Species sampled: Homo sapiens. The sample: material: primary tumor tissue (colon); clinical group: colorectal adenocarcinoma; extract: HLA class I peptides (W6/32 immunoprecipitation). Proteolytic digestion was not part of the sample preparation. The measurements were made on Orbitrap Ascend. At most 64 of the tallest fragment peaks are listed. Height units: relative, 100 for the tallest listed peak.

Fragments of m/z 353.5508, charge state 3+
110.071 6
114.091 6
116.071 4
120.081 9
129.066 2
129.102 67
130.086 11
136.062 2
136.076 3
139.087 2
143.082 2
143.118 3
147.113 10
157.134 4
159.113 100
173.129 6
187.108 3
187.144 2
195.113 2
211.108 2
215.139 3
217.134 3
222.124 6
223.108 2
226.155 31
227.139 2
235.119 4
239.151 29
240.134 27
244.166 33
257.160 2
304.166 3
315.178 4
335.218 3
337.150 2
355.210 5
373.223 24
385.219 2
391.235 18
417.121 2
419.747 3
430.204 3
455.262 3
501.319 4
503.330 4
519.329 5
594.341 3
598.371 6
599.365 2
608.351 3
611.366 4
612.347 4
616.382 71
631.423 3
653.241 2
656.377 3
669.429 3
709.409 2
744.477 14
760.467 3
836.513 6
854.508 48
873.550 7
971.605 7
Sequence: SVQKPKFPK [0.99]
Calculated monoisotopic mass: 1057.6284 Da | Error: +2.0 ppm | Matched intensity: 62% | Cleavages seen: 8 of 8 | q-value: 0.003 | Protein: Outer kinetochore KNL1 complex subunit KNL1 (KNL1, Q8NG31) | Location: 858-866 | Protein's organism: Homo sapiens
Interpreted peaks: y1 at 147.11; y2 at 244.17; y3 at 391.24; y4 at 519.33; y5 at 616.38; y6 at 744.48; y8 at 971.61; b2 at 187.11; y1-H2O at 129.10; y1-NH3 at 130.09; y2-H2O at 226.16; y2-NH3 at 227.14; y3-H2O at 373.22; y4-H2O at 501.32; a2 at 159.11; int QK at 257.16; Imm-F at 120.08